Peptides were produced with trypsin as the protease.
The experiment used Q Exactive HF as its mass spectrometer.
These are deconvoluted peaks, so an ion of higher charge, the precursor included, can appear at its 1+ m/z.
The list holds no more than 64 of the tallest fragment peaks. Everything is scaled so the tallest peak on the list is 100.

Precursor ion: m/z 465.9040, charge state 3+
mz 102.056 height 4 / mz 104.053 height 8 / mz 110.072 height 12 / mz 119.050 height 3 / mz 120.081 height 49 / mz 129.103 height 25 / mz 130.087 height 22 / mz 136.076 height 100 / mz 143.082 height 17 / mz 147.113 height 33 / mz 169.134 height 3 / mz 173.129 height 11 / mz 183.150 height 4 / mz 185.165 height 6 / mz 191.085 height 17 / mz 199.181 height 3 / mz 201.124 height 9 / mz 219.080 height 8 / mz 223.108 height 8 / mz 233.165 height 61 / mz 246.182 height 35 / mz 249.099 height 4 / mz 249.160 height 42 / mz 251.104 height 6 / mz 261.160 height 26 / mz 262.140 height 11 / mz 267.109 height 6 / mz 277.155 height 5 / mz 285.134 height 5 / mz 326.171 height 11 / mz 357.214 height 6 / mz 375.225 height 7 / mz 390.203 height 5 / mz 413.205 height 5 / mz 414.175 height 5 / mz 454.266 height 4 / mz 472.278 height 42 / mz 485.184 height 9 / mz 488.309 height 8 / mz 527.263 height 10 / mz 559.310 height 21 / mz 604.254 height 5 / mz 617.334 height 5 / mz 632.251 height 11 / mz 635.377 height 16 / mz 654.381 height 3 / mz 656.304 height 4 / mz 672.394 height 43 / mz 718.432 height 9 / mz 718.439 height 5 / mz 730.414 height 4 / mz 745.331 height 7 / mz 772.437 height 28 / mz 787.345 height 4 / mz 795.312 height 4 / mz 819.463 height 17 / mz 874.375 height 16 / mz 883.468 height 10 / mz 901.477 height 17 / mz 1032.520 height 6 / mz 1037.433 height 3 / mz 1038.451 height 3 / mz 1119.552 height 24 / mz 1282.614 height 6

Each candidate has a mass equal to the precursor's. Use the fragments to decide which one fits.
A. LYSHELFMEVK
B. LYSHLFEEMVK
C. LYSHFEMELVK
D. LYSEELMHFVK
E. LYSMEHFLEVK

Candidate E: LYSMEHFLEVK.

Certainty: 99%
Assignments: imm(Y) at 136.08, int. FL-CO at 233.17, imm(F) at 120.08, a2 at 249.16, y2 at 246.18, y1 at 147.11, y6 at 772.44, int. FL at 261.16, y1-H2O at 129.10, y9 at 1119.55, y1-NH3 at 130.09, y7 at 901.48, int. SM-CO at 191.09, y5 at 635.38, imm(H) at 110.07, y7-H2O at 883.47, int. EHFL at 527.26, int. SMEH at 485.18, int. YS-CO at 223.11, imm(M) at 104.05, int. SM at 219.08, y4 at 488.31, y3 at 375.23, y10 at 1282.61, y3-H2O at 357.21, y8 at 1032.52, int. YS at 251.10, int. EH at 267.11, b2 at 277.16, int. HF at 285.13, int. FLE at 390.20, int. EHF at 414.18, int. EH-H2O at 249.10, imm(E) at 102.06